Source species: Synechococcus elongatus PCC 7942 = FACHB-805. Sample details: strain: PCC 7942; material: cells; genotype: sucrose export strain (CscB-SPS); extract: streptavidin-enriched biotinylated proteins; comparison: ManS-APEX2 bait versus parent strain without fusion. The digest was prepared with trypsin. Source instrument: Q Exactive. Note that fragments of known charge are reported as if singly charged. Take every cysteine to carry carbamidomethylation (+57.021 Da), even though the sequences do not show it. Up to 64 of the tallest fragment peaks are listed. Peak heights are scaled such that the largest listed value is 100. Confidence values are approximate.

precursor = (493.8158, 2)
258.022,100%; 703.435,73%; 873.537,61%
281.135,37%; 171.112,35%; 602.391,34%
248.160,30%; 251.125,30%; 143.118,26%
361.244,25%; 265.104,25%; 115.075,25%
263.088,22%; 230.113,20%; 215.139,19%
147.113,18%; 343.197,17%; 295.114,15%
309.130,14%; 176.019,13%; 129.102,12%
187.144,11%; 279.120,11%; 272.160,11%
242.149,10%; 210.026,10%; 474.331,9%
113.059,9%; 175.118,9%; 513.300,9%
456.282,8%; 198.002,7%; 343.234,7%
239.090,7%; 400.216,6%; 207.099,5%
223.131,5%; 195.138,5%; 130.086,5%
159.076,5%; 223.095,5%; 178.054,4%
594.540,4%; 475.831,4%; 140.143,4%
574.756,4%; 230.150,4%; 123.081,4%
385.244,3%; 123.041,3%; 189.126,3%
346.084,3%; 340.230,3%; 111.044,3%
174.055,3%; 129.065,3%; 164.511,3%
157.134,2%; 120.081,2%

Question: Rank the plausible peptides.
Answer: IGITGAILTK
Estimated probability: 0.99

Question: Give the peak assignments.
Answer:
y1 +K 147.113
y2 +T 248.160
y3 +L 361.244
y4 +I 474.331
y6 +GA 602.391
y7 +T 703.435
y9 +GI 873.537
b2 +IG 171.112
b4 +IT 385.244
b6 +GA 513.300
y1-18 129.102
y1-17 130.086
y2-18 230.150
y3-18 343.234
a2 143.118
internal TGA 230.113
internal GAI 242.149
internal GIT 272.160
internal ITGA 343.197